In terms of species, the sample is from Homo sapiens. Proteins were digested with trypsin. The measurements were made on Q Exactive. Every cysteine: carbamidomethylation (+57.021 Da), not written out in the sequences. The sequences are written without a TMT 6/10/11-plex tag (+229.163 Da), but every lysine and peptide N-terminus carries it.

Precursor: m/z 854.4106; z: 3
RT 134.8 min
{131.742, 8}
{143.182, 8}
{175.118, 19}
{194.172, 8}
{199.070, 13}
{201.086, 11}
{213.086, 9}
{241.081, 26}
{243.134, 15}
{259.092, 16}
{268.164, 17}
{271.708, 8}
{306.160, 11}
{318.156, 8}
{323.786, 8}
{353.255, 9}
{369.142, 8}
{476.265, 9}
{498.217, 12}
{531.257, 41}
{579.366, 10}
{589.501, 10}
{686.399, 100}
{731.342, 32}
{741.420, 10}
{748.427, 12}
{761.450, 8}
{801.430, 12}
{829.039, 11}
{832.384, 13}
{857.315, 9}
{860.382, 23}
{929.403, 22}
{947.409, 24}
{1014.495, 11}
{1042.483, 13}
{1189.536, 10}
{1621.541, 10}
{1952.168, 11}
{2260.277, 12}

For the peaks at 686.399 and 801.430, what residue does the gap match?
The two peaks differ by 115.031; this matches aspartate (D), residue mass 115.027.

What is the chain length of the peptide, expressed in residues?
21 residues in total.

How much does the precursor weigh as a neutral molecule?
In daltons, 2560.210, from (m/z − 1.00728) × 3.

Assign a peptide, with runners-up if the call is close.
GEDAEESLEEEEALDPLGIMR - very high, 99%

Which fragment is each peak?
686.399: y6, 531.257: b3, 731.342: b5, 241.081: internal EE-H2O, 947.409: b7, 860.382: b6, 929.403: b7-H2O, 175.118: y1, 268.164: internal PLG, 259.092: internal EE, 243.134: internal LE, 1042.483: b8-H2O, 832.384: a6, 801.430: y7, 306.160: y2, 201.086: internal AE, 1189.536: b9, 476.265: y4, 213.086: internal DP

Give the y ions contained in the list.
y1, y2, y4, y6 and y7.

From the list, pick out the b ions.
b3, b5, b6, b7 and b9.

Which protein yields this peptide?
HCLS1-binding protein 3 (HS1BP3, Q53T59), residues 188 to 208.